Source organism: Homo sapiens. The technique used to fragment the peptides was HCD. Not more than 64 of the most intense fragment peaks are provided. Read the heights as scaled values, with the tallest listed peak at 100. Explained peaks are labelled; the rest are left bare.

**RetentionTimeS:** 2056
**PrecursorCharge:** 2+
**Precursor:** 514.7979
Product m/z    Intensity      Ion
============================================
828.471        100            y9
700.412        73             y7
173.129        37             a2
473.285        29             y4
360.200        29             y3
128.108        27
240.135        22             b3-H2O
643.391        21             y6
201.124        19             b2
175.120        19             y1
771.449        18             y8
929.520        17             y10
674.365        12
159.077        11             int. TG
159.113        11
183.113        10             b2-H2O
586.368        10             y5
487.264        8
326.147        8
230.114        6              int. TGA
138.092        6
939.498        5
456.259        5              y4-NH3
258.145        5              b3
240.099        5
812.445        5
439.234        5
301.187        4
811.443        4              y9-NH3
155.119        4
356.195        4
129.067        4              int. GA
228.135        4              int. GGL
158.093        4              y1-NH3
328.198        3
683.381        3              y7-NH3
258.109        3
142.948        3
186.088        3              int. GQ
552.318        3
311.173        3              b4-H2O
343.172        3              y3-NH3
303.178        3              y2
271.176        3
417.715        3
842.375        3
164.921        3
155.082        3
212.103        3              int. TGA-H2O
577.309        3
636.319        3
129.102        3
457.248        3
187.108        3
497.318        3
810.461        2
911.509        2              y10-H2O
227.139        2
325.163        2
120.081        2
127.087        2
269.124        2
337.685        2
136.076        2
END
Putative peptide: VTGAGGLLGQR
Reliability: firm
Bond coverage: 10 of 10
Protein: 3 beta-hydroxysteroid dehydrogenase/Delta 5-->4-isomerase type 2 (HSD3B2, P26439)
Position in protein: 7-17
Species: Homo sapiens